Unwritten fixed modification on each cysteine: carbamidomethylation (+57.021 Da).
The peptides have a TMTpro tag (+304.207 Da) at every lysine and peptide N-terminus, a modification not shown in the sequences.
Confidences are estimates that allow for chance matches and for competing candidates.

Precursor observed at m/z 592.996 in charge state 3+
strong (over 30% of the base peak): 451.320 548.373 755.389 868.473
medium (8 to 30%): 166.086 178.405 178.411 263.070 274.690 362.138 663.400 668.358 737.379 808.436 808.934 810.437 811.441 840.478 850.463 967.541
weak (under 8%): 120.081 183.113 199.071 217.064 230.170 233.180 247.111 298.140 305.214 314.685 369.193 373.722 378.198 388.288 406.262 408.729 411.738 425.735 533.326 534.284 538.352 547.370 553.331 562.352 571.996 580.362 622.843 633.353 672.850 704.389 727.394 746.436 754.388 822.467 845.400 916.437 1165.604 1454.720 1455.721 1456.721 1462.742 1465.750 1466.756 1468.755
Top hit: TFDSIVM[Oxidation]DPK
P(correct): 99%
Mods: oxidation on M7
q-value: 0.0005
Neutral mass: 1775.966 Da
Order taken from the database: none
Matched peaks:
m/z 120.081: imm(F)
m/z 247.111: VM[Oxidation] internal
m/z 263.070: M[Oxidation]D internal
m/z 274.690: y(2)^2
m/z 305.214: whole tag
m/z 362.138: VM[Oxidation]D internal
m/z 406.262: b(1)
m/z 451.320: y(1)
m/z 548.373: y(2)
m/z 553.331: b(2)
m/z 663.400: y(3)
m/z 668.358: b(3)
m/z 727.394: a(4)
m/z 737.379: b(4)-H2O
m/z 746.436: y(4)-CH4SO
m/z 755.389: b(4)
m/z 810.437: y(4)
m/z 811.441: y(4) isotope
m/z 840.478: a(5)
m/z 850.463: b(5)-H2O
m/z 868.473: b(5)
m/z 967.541: b(6)
m/z 1165.604: b(8)-CH4SO

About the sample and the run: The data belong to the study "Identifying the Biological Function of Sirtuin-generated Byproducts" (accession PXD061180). Biological source: Homo sapiens. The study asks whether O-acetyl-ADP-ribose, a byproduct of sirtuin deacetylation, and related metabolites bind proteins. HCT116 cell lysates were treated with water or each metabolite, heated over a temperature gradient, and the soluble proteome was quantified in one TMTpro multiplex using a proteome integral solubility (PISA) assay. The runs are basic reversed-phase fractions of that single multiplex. Experimental condition: strain: HCT116; material: cell lysate; extract: soluble fraction after 48-58 °C heat gradient; multiplexed treatments: water control, O-acetyl-ADP-ribose, ADP-ribose, nicotinamide, NAD, AMP (1 mM each). Protease for the digest: trypsin. Which instrument and fragmentation? Orbitrap Fusion Lumos and HCD.